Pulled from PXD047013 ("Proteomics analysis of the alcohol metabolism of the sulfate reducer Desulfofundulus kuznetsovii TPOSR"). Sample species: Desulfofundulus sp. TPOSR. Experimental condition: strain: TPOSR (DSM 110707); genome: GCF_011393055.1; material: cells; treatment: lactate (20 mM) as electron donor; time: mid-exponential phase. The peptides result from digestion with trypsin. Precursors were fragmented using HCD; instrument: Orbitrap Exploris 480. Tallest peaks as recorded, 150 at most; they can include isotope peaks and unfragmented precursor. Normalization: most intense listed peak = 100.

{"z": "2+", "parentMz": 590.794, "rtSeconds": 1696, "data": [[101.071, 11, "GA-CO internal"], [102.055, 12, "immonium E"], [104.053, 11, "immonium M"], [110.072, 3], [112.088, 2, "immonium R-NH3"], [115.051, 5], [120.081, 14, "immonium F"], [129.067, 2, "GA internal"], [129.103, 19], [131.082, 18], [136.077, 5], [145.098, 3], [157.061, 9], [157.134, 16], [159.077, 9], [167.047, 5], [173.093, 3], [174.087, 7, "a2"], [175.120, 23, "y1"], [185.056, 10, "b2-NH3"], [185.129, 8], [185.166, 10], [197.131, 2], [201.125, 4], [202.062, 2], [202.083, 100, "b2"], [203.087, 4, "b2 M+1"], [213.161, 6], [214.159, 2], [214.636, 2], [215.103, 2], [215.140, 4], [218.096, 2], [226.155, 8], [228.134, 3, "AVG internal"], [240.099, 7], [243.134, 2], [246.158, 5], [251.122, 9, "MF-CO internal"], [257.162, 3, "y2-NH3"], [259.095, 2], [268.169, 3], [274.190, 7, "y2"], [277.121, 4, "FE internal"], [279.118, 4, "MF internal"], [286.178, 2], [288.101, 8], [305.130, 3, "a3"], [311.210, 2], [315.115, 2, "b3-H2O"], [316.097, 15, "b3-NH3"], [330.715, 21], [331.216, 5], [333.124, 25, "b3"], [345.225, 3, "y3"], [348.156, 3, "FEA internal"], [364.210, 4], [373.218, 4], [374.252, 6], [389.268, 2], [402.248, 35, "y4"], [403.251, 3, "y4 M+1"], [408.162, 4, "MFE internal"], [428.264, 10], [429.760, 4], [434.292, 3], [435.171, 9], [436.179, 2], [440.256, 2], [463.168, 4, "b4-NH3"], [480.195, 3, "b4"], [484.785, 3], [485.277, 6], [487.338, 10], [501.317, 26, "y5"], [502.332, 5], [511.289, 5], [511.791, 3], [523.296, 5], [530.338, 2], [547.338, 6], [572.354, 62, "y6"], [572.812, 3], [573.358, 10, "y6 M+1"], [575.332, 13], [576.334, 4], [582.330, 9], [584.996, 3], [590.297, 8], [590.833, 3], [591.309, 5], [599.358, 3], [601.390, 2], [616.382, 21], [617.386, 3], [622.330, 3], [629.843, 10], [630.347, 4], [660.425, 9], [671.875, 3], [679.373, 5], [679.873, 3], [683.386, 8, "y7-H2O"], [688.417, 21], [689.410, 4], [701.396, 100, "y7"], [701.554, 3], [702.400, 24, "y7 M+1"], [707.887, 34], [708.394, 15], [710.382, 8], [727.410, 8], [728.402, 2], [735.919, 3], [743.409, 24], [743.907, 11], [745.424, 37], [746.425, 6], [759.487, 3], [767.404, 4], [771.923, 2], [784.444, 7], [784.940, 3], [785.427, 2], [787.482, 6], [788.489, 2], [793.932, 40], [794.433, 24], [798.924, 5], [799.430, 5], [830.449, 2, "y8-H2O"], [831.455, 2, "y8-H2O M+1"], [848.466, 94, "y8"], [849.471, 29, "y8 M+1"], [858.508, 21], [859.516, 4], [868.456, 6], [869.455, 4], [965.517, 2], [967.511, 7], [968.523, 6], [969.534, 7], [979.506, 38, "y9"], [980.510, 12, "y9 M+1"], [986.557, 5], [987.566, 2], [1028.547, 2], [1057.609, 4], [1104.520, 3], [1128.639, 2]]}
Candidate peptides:
  SNMFEAVGAVR, very high
Molecular formula: C50H81N15O16S
Calculated mass: 1179.5706 Da
Matched intensity: 49%
Bonds covered: 9 of 10
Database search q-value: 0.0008
Neutral mass: 1179.573 Da
Peptide ends: one end was not made by the enzyme